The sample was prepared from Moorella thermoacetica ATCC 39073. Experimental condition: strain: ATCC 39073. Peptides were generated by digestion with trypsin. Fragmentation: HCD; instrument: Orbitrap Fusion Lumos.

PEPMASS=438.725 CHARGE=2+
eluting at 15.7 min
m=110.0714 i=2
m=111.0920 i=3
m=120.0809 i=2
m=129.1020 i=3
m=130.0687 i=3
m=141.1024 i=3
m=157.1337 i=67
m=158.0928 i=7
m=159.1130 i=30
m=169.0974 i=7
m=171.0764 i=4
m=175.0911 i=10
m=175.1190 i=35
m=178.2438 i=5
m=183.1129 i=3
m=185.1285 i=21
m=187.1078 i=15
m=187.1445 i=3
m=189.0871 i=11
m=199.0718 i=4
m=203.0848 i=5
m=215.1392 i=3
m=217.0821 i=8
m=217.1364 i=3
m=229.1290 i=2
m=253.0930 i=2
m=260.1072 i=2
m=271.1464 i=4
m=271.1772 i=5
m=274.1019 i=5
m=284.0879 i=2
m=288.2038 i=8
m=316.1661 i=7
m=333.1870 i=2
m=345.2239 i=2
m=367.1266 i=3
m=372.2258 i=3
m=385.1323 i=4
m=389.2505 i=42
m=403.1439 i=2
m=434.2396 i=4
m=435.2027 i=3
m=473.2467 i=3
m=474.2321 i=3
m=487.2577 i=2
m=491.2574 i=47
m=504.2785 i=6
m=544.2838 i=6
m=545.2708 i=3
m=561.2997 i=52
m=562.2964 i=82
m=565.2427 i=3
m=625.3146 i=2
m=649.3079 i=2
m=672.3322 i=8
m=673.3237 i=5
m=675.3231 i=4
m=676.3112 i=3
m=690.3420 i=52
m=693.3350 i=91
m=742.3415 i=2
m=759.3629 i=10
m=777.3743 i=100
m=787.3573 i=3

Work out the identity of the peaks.
175.1190 -> y1 | 288.2038 -> y2 | 389.2505 -> y3 | 504.2785 -> y4 | 561.2997 -> y5 | 690.3420 -> y6 | 777.3743 -> y7 | 187.1078 -> b2 | 158.0928 -> y1-NH3 | 271.1772 -> y2-NH3 | 372.2258 -> y3-NH3 | 672.3322 -> y6-H2O | 759.3629 -> y7-H2O | 169.0974 -> b2-H2O | 159.1130 -> a2 | 187.1445 -> int TL-CO | 189.0871 -> int SE-CO | 199.0718 -> int SE-H2O | 215.1392 -> int TL | 217.0821 -> int SE | 274.1019 -> int SEG | 403.1439 -> int EGDT

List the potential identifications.
VSEGDTLR
Probability correct: 99%
Another precursor seems to contribute: AIMAGTSAR [z=2] - 185.1285 -> b2 | 333.1870 -> y3 | 434.2396 -> y4 | 491.2574 -> y5 | 562.2964 -> y6 | 693.3350 -> y7